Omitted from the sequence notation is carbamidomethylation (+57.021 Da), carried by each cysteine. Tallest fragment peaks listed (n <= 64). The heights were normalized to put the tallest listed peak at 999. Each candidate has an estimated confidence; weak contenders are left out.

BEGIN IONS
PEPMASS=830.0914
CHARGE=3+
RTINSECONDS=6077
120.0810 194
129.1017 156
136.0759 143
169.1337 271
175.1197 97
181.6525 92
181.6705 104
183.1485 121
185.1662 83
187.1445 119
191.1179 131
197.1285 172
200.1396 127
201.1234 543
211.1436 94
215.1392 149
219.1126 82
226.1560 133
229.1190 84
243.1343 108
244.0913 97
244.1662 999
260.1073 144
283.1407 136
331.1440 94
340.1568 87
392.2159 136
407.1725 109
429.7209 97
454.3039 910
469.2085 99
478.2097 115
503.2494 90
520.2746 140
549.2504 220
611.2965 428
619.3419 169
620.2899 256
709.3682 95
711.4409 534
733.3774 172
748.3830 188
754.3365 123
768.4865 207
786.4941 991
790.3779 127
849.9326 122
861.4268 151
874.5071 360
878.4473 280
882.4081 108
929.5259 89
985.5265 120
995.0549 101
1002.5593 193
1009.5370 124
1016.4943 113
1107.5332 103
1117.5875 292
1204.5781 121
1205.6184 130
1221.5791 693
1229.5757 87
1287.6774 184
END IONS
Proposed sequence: AFMQAAIGPGQEGLDQYGSIPLPK
Estimated probability: 99%
Modified residues: none
Chemical formula: C112H174N28O34S
Precursor error: +2.2 ppm
Bond coverage: 13 of 23
Protein: Phosphate-binding protein PstS 2 (pstS2, P9WGT9)
Position in protein: 333-356
Species: Mycobacterium tuberculosis
Measured neutral mass: 2487.252 Da
Residues the ladder does not order: A1-F2, M3-Q4, P9-E12, G13-L14, G18-I20, P21-L22, P23-K24
Peaks accounted for: 120.08 (immonium F), 129.10 (y1-H2O), 136.08 (immonium Y), 183.15 (int(IP-CO)), 191.12 (a2), 201.12 (int(SI)), 211.14 (int(IP)), 219.11 (b2), 226.16 (y2-H2O), 229.12 (int(LD)), 244.09 (int(DQ)), 244.17 (y2), 260.11 (int(MQ)), 283.14 (int(PGQ)), 331.14 (int(MQA)), 407.17 (int(FMQ)), 454.30 (y4), 478.21 (b4), 549.25 (b5), 620.29 (b6), 711.44 (y7), 733.38 (b7), 790.38 (b8), 849.93 (y16(2+)), 874.51 (y8), 878.45 (y17(2+)), 985.53 (y9-NH3), 1002.56 (y9), 1117.59 (y10), 1287.68 (y12)

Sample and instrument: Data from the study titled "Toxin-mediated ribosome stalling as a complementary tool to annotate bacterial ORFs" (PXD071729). The analysed material came from Mycobacterium tuberculosis H37Rv. The digest was prepared with trypsin. Instrument of acquisition: Orbitrap Eclipse.